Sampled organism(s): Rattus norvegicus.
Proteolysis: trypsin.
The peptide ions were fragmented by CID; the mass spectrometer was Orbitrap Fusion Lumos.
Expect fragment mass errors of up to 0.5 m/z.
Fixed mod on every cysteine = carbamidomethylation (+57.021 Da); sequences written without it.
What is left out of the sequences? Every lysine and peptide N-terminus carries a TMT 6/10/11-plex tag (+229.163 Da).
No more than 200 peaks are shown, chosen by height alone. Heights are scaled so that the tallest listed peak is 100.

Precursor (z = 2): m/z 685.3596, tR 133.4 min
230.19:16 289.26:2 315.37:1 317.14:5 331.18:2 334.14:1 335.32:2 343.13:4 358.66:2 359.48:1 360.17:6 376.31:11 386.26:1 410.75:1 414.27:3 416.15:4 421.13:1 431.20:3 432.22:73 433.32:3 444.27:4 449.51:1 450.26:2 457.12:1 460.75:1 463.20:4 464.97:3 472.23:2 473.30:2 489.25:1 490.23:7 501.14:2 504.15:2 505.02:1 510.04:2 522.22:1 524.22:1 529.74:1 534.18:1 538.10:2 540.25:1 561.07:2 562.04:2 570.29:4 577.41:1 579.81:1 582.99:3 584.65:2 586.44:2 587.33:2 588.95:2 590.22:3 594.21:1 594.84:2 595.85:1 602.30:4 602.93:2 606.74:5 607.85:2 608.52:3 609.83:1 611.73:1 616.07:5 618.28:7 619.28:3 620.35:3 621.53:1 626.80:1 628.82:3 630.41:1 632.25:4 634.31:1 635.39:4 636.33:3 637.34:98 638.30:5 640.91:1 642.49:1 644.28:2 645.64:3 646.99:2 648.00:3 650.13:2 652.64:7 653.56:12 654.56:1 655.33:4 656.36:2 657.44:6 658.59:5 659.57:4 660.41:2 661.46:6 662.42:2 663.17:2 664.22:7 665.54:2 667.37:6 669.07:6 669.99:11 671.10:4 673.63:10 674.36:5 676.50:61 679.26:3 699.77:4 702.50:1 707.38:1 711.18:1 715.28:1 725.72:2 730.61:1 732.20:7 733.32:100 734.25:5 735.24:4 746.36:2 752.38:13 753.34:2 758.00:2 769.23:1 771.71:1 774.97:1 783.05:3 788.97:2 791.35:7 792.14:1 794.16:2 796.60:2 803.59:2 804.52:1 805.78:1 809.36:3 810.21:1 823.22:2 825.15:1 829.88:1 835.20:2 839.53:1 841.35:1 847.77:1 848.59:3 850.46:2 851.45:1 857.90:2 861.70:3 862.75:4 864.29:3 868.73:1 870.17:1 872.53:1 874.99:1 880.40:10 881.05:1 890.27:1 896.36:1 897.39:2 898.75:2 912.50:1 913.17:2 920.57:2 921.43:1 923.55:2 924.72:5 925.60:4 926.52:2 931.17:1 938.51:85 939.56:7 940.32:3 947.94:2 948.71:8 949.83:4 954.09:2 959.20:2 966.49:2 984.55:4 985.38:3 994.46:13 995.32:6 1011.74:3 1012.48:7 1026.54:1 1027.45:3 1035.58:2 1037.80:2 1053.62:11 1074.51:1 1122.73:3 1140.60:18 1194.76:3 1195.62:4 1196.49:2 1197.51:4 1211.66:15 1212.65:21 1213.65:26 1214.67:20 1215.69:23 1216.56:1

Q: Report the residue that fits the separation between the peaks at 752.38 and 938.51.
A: The gap equals 186.13 and corresponds to tryptophan (W), which has a residue mass of 186.08.

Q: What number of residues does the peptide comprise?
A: 7 residues in total.

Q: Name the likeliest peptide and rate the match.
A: SDWDFNK - 0.99

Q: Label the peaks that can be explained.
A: {"376.31": "y1", "490.23": "y2", "637.34": "y3", "752.38": "y4", "938.51": "y5", "1053.62": "y6", "317.14": "b1", "432.22": "b2", "618.28": "b3", "733.32": "b4", "880.40": "b5", "994.46": "b6", "473.30": "y2-NH3", "920.57": "y5-H2O", "414.27": "b2-H2O", "289.26": "a1", "590.22": "a3", "676.50": "precursor-H2O²⁺", "433.32": "b2 iso1", "638.30": "y3 iso1", "734.25": "b4 iso1", "753.34": "y4 iso1", "939.56": "y5 iso1", "995.32": "b6 iso1"}

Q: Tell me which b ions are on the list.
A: b1, b2, b3, b4, b5 and b6.

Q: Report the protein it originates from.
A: 2-Hydroxyacid oxidase 2 (Hao2, Q07523), residues 133 to 139.

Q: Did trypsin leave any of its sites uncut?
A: There are none.

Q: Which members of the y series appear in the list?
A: y1, y2, y3, y4, y5 and y6.